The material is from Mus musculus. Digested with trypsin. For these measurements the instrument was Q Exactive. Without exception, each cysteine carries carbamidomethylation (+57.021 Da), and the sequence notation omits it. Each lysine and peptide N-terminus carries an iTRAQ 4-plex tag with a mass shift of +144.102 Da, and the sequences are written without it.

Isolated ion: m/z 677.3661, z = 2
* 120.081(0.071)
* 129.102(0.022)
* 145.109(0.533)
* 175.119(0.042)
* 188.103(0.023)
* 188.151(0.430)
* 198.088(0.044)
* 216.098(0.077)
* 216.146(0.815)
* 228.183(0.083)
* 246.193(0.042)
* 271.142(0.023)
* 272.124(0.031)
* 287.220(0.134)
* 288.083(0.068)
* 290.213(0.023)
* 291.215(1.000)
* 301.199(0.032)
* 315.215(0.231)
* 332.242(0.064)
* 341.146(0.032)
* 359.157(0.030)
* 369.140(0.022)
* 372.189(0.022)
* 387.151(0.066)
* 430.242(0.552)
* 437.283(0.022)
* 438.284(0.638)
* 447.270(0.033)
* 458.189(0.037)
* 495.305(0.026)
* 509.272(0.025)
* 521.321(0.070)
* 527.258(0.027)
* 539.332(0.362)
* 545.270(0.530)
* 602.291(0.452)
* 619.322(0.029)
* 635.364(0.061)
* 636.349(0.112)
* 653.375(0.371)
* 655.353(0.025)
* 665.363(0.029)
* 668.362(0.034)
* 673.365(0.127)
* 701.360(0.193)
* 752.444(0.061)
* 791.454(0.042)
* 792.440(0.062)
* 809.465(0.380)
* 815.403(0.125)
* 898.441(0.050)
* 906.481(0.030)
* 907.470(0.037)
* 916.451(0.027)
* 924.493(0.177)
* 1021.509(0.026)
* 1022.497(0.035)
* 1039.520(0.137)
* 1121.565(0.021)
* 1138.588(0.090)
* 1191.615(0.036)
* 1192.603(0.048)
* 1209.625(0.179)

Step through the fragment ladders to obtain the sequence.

The precursor m/z of 677.3661 at charge 2+ translates to a neutral mass of 1352.718 Da.

y-ion series, C-terminus onward, starting at 19.018 (water plus a proton):
y1 291.215: +272.197 = K(+144.10)
y2 438.284: +147.069 = F
y3 539.332: +101.048 = T
y4 653.375: +114.043 = N
y5 752.444: +99.069 = V
y6 809.465: +57.021 = G
y7 924.493: +115.028 = D
y8 1039.520: +115.027 = D
y9 1138.588: +99.068 = V
Last y ion to MH+: 215.14 = A with the terminal +144.10

b series from the N-terminal end, starting value H+ (1.007):
b1 216.146: +215.139 = A with the terminal +144.10
b2 315.215: +99.069 = V
b3 430.242: +115.027 = D
b4 545.270: +115.028 = D
b5 602.291: +57.021 = G
b6 701.360: +99.069 = V
b7 815.403: +114.043 = N
b8 916.451: +101.048 = T
From the end of the b ladder to the whole peptide (MH+, less water): 419.26 = a gap that fits F + K(+144.10) (order open)

The peptide comes out as AVDDGVNTFK, calculated mass 1352.718 Da.

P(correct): 99%
What each peak is: 120.081 is imm. F | 145.109 is whole tag | 188.103 is internal NT-CO | 188.151 is a1 | 198.088 is internal NT-H2O | 216.098 is internal NT | 216.146 is b1 | 271.142 is internal GVN | 272.124 is internal DGV | 287.220 is a2 | 288.083 is internal DDG | 291.215 is y1 | 315.215 is b2 | 372.189 is internal GVNT | 387.151 is internal VDDG | 430.242 is b3 | 438.284 is y2 | 521.321 is y3-H2O | 527.258 is b4-H2O | 539.332 is y3 | 545.270 is b4 | 602.291 is b5 | 635.364 is y4-H2O | 636.349 is y4-NH3 | 653.375 is y4 | 668.362 is precursor-H2O²⁺ | 673.365 is a6 | 701.360 is b6 | 752.444 is y5 | 791.454 is y6-H2O | 792.440 is y6-NH3 | 809.465 is y6 | 815.403 is b7 | 898.441 is b8-H2O | 906.481 is y7-H2O | 907.470 is y7-NH3 | 916.451 is b8 | 924.493 is y7 | 1021.509 is y8-H2O | 1022.497 is y8-NH3 | 1039.520 is y8 | 1121.565 is y9-NH3 | 1138.588 is y9